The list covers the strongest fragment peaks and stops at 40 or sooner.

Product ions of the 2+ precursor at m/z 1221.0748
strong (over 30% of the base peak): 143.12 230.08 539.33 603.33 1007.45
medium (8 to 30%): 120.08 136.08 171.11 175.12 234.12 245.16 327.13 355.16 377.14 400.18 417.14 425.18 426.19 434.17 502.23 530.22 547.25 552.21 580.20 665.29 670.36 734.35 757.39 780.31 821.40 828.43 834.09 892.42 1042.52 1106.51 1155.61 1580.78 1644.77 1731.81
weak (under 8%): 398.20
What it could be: {"GIDNFYSPNDVIVDASMPAM[Oxidation]IR": "high, 90%"}
Modifications: oxidation on M20
Elemental formula: C106H165N27O35S2
Monoisotopic mass: 2440.1403 Da
Matched intensity: 80%
Cleavages seen: 11 of 21
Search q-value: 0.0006
Peak assignments: y5 = 603.33 | y5-CH4SO = 539.33 | internal-DN = 230.08 | y9 = 1007.45 | a2 = 143.12 | internal-PND = 327.13 | y11-CH4SO = 1155.61 | immonium F = 120.08 | internal-DNF = 377.14 | y10 = 1106.51 | b5 = 547.25 | internal-PNDV = 426.19 | y8 = 892.42 | y8-CH4SO = 828.43 | y10-CH4SO = 1042.52 | immonium Y = 136.08 | y1 = 175.12 | y7 = 821.40 | y15 = 1644.77 | b5-NH3 = 530.22 | b2 = 171.11 | b4 = 400.18 | internal-NFY = 425.18 | y6-CH4SO = 670.36 | b7-NH3 = 780.31 | y16 = 1731.81

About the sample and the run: Digestion protease: trypsin. Instrument of acquisition: Q Exactive. Where isotope peaks gave a fragment's charge, it was converted to its singly charged m/z.